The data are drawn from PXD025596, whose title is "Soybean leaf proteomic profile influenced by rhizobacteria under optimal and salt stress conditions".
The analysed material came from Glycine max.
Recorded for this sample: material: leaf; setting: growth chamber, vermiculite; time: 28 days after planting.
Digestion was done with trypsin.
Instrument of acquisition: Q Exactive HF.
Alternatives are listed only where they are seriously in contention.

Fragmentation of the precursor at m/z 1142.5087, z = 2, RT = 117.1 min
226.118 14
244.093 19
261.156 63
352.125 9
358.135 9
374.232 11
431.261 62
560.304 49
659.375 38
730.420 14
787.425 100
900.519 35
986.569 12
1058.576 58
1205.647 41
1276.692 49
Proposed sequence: DQGGC(cam)GSC(cam)WAFSAIGAVEGINK (confidence 99%)
Mods: carbamidomethylation on C5 and carbamidomethylation on C8; Monoisotopic mass: 2283.0049 Da; Precursor mass error: -0.9 ppm; Measured neutral mass: 2283.003 Da
Fragment matches: y_2 = 261.156, y_3 = 374.232, y_4 = 431.261, y_5 = 560.304, y_6 = 659.375, y_7 = 730.420, y_8 = 787.425, y_9 = 900.519, y_11 = 1058.576, y_12 = 1205.647, y_13 = 1276.692, b_2 = 244.093, b_4 = 358.135